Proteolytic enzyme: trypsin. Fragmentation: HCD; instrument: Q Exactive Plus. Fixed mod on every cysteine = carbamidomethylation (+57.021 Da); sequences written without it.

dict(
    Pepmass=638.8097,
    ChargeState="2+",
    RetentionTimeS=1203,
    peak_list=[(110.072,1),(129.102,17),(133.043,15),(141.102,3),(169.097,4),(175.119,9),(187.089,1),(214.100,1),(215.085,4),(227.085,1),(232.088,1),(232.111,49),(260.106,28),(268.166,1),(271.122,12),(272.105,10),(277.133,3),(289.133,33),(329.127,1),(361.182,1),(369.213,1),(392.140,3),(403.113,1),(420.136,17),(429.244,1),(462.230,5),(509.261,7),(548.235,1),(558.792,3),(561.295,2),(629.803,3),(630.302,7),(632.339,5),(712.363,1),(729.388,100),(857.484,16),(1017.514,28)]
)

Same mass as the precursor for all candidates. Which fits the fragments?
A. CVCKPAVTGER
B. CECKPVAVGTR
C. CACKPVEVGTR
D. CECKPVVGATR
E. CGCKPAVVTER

A, namely CVCKPAVTGER. Matched b and y ions stand at 14 for A, 2 for B, 3 for C, 2 for D and 2 for E.

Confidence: firm, 99%
Labelled peaks: {"175.119": "y1", "361.182": "y3", "462.230": "y4", "561.295": "y5", "632.339": "y6", "729.388": "y7", "857.484": "y8", "429.244": "y8++", "1017.514": "y9", "509.261": "y9++", "558.792": "y10++", "260.106": "b2", "420.136": "b3", "548.235": "b4", "712.363": "y7-NH3", "133.043": "a1", "232.111": "a2", "392.140": "a3", "629.803": "precursor-H2O++", "630.302": "precursor-NH3++", "141.102": "int(PA-CO)", "169.097": "int(PA)", "268.166": "int(PAV)", "289.133": "int(CK)", "369.213": "int(PAVT)"}